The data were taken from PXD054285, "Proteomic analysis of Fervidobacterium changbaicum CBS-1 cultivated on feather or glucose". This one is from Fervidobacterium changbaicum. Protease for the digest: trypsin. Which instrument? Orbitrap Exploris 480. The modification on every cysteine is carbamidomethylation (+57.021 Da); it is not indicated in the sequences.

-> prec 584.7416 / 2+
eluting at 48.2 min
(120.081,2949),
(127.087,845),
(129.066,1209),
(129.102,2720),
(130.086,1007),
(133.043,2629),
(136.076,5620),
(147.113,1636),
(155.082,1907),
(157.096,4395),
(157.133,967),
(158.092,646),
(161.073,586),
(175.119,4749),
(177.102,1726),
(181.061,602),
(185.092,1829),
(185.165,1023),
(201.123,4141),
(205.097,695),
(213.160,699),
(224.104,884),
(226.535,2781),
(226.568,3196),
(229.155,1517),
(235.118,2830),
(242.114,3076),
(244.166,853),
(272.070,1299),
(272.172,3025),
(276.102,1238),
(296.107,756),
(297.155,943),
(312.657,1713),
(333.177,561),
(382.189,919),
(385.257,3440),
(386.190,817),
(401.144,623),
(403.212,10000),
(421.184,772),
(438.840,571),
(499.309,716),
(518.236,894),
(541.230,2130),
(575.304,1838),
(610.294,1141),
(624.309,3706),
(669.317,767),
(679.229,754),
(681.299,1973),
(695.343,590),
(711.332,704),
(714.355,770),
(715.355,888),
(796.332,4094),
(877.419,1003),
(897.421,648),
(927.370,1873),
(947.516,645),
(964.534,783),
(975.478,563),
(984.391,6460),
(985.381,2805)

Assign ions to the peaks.
y1 175.119 | y3 403.212 | y4 518.236 | y5 681.299 | y6 796.332 | y7 927.370 | y8 984.391 | y9²⁺ 541.230 | b2 185.092 | b3 242.114 | y1-NH3 158.092 | b3-H2O 224.104 | a2 157.096 | PG-CO internal 127.087 | PG internal 155.082 | imm. Y 136.076

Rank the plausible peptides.
SPGMDYDPMR
Confidence in the match: confident
Alternative assignments: n/a

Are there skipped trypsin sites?
Count: 0.

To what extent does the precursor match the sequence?
The mass error is -0.2 ppm, as the calculated m/z is 584.7417.

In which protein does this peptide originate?
ABC transporter substrate-binding protein (CBS1_04840, A0ABX5QRL8), residues 443 to 452.